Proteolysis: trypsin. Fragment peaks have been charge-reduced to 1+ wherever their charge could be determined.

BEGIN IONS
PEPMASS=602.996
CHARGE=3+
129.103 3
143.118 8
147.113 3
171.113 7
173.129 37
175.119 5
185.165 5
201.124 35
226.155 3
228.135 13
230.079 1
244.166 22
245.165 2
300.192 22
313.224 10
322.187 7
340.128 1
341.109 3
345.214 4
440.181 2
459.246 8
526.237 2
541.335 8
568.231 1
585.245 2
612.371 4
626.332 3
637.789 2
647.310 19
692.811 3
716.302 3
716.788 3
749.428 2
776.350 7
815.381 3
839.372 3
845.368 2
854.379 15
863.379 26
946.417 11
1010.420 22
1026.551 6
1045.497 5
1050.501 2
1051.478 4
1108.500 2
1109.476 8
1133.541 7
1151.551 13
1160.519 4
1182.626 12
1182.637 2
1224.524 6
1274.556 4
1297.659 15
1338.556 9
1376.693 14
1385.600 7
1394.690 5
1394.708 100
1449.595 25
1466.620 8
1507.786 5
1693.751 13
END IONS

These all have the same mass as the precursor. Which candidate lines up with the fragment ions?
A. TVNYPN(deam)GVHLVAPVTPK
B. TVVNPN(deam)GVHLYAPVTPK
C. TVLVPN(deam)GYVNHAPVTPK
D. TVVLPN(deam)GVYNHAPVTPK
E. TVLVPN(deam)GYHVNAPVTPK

Candidate D. Count of matched b and y ions: 6 for A, 8 for B, 10 for C, 12 for D and 9 for E.

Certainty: 99%
Interpreted peaks:
y13	1394.708
a2	173.129
b2	201.124
b3	300.192
y2	244.166
y12	1297.659
y13-H2O	1376.693
y11	1182.626
y5	541.335
y14	1507.786
y3	345.214
y6	612.371
y2-H2O	226.155
y1-H2O	129.103
y1	147.113
y7	749.428